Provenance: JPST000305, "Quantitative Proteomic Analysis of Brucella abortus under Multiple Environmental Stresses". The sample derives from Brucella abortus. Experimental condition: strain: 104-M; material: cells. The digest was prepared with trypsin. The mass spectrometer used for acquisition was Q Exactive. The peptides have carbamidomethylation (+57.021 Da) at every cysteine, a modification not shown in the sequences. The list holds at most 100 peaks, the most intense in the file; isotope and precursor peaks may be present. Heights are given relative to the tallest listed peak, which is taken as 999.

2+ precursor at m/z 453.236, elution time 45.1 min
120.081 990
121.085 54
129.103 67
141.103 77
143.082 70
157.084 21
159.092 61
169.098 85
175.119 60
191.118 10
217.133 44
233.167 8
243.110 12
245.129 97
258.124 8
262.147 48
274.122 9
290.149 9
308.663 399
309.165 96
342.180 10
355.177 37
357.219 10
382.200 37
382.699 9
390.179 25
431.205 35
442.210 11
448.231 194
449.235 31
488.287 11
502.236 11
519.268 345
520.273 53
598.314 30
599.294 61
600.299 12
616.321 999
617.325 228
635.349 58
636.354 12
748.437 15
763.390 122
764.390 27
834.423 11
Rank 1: AAFPAWSR
Match probability: 99%
Molecular formula: C43H60N12O10
Theoretical neutral mass: 904.4555 Da
Intensity explained: 93%
Cleavages seen: 6 of 7
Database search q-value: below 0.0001
Source protein: Aldehyde dehydrogenase family protein (BruAb1_0205, Q57FH0)
Protein positions: 50-57
Organism: Brucella abortus
Measured neutral mass: 904.457 Da
Order not fixed by the main ion series: W6-S7
Ions assigned:
- immonium F, 120.081
- immonium F 13C, 121.085
- PA-CO internal, 141.103
- b2, 143.082
- immonium W, 159.092
- PA internal, 169.098
- y1, 175.119
- FP-CO internal, 217.133
- FP internal, 245.129
- AW internal, 258.124
- WS internal, 274.122
- b3, 290.149
- y5++, 308.663
- y5++ 13C, 309.165
- PAW internal, 355.177
- y6++, 382.200
- y6++ 13C, 382.699
- y3-NH3, 431.205
- PAWS internal, 442.210
- y3, 448.231
- y3 13C, 449.235
- y4-NH3, 502.236
- y4, 519.268
- y4 13C, 520.273
- y5-H2O, 598.314
- y5-NH3, 599.294
- y5-NH3 13C, 600.299
- y5, 616.321
- y5 13C, 617.325
- y6, 763.390
- y6 13C, 764.390
- y7, 834.423